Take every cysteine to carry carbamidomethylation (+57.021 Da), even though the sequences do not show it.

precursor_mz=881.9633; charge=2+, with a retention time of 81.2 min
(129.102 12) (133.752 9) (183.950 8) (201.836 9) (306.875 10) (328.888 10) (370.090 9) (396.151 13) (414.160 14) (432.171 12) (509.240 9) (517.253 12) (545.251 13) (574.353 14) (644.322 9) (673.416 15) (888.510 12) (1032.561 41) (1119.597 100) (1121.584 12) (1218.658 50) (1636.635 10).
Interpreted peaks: 574.353 y6+, 673.416 y7+ +V, 888.510 y9+ +SQ, 1032.561 y11+ +GS, 1119.597 y12+ +S, 1218.658 y13+ +V, 432.171 b5+, 545.251 b6+ +L, 644.322 b7+ +V, 129.102 y1-H2O+, 414.160 b5-H2O+
Peptide call: AGSSELVSGSSQVSGGLLK [90%]
Precursor mass error: +0.7 ppm
Bond coverage: 7 of 18
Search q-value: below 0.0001
Protein match: Methyl-accepting protein (BATR1942_02705, A0ABM5LUT3)
Protein's organism: Bacillus atrophaeus
Measured neutral mass: 1761.912 Da
Order not fixed by the main ion series: A1-E5, G9-S10, S11-Q12, S14-K19

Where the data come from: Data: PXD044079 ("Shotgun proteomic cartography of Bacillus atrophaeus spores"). Source organism: Bacillus atrophaeus ATCC 9372. Experimental condition: strain: ATCC 9372; material: spores; extract: SDS-PAGE single band, trypsin digest. Digestion enzyme: trypsin. Mass spectrometer used: Q Exactive HF.